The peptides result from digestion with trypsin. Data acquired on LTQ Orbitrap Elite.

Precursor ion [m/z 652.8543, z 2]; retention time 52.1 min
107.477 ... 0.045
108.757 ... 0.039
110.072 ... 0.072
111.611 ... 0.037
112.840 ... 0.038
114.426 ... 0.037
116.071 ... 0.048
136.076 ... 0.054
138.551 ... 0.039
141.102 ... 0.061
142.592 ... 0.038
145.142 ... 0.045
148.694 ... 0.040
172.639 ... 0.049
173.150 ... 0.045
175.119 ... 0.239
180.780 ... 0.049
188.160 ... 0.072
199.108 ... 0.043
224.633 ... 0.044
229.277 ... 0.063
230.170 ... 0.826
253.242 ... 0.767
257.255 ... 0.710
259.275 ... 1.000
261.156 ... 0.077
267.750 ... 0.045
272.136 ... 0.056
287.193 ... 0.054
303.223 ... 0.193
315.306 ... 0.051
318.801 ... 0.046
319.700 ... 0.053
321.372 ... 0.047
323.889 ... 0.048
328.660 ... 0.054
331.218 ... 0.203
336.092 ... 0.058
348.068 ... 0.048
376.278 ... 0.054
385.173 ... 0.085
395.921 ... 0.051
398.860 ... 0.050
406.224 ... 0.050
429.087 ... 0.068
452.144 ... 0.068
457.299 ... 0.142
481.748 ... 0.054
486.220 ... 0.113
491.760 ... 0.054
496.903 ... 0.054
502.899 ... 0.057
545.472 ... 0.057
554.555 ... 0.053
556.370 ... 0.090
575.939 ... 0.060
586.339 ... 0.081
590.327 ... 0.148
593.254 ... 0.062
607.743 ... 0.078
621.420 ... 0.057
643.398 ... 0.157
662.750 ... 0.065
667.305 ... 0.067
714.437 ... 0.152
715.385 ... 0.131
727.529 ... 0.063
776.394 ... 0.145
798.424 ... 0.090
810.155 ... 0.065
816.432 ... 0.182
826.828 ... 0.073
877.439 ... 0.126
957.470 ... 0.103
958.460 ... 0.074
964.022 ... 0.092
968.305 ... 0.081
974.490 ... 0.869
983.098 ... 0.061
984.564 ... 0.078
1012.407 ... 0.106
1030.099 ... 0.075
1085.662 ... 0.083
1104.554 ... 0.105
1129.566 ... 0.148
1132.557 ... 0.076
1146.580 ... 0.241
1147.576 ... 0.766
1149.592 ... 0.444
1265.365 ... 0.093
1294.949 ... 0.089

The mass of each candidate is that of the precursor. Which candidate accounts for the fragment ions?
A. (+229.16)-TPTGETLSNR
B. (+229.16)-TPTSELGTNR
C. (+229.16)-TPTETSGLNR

A ((+229.16)-TPTGETLSNR). Matched fragment ions of the b and y series: 9 for A, 5 for B and 5 for C.

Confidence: confident
Explained peaks: 175.119 (y1); 230.170 (tag ion); 272.136 (y2-NH3); 303.223 (a1); 331.218 (b1); 385.173 (int PTGE); 486.220 (int PTGET); 586.339 (b4); 590.327 (y5); 715.385 (b5); 776.394 (y7); 798.424 (b6-H2O); 816.432 (b6); 877.439 (y8); 957.470 (y9-NH3); 974.490 (y9)